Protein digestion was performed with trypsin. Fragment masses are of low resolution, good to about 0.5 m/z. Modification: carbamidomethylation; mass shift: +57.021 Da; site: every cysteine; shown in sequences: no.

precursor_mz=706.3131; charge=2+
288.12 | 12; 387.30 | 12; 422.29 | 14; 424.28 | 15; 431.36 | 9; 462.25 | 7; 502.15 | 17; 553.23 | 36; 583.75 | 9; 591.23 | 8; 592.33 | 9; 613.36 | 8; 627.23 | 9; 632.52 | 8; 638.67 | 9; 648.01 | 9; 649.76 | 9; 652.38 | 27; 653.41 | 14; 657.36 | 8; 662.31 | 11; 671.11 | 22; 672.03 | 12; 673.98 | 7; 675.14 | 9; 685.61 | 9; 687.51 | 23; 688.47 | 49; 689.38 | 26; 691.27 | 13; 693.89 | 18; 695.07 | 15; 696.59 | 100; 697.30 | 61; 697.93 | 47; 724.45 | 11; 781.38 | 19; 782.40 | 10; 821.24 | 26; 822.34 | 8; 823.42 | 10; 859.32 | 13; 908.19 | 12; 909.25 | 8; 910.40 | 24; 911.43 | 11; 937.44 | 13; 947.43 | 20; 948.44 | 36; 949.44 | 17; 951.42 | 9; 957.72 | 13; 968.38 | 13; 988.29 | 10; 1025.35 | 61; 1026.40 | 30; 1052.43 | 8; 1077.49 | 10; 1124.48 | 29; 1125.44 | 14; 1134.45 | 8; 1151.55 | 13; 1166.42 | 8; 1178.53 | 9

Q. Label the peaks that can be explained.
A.
mz,ion
424.28,y3
553.23,y4
652.38,y5
781.38,y6
910.40,y7
1025.35,y8
1124.48,y9
627.23,y10(2+)
288.12,b3
387.30,b4
502.15,b5
859.32,b8
988.29,b9
613.36,b6-18
697.30,p-18(2+)
653.41,y5 13C
782.40,y6 13C
911.43,y7 13C
1026.40,y8 13C
1125.44,y9 13C

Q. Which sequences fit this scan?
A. TGEVDEEVENYK
Probability: 0.99
Close rivals: n/a

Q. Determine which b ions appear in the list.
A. b3, b4, b5, b8 and b9.

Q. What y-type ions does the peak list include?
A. y3, y4, y5, y6, y7, y8, y9 and y10.

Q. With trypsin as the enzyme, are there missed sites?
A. The peptide contains none.